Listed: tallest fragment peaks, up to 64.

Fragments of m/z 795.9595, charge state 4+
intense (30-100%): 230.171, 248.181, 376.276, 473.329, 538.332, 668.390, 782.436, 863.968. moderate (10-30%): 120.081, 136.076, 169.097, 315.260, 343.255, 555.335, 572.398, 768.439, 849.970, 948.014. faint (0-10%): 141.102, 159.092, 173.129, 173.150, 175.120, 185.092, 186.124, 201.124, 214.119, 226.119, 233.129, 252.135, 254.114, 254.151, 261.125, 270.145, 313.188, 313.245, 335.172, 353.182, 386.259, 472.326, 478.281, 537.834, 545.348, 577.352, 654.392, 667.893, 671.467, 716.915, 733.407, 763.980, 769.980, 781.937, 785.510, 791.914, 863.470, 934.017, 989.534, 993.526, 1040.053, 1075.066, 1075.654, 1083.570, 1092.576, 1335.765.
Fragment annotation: y1 +K(tmt) at 376.28; y2 +P at 473.33; y3 +V at 572.40; y4 +V at 671.47; y5 +N at 785.51; b1 +(tmt)-L at 343.26; b3 +PD at 555.34; b5 +YK(tmt) at 1075.65; b5(2+) at 538.33; b7 +PY at 1335.77; b7(2+) at 668.39; b8(2+) +P at 716.92; b9(2+) +M at 782.44; b10(2+) +Y at 863.97; b12(2+) +PA at 948.01; b15(2+) +TTS at 1092.58; b13-18(2+) at 989.53; b14-18(2+) at 1040.05; b15-18(2+) at 1083.57; a1 at 315.26; int. PA-28 at 141.10; int. PA at 169.10; int. SL-28 at 173.13; int. VN-28 at 186.12; int. SL at 201.12; int. VN at 214.12; int. PY-28 at 233.13; int. PAT-18 at 252.14; int. PY at 261.13; int. PAT at 270.15; int. VNV at 313.19; int. PDYK(tmt) at 733.41; int. PDYK(tmt)PY at 993.53; imm. Y at 136.08; tag ion at 230.17
Assignment: (tmt)-LPDYK(tmt)PYPMYPATTSLVNVVPK(tmt)
Conf.: confident
Close rivals: -
Mods: a TMT 6/10/11-plex tag on the N-terminus, a TMT 6/10/11-plex tag on K5 and a TMT 6/10/11-plex tag on K22
Calculated mass: 3179.7913 Da
Precursor error: +5.5 ppm
Backbone bonds with an ion: 14 of 21
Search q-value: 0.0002
Order taken from the database: P2-D3, Y4-K5, P6-Y7, P11-A12, T13-S15, L16-V17

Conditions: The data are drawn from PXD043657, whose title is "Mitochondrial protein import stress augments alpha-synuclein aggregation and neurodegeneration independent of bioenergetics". Taxon: Mus musculus. Recorded for this sample: material: spinal cord, Triton X-100 insoluble fraction; extract: 0.5% Triton X-100 insoluble fraction. Digestion: trypsin. Mass spectrometer: Orbitrap Fusion Lumos.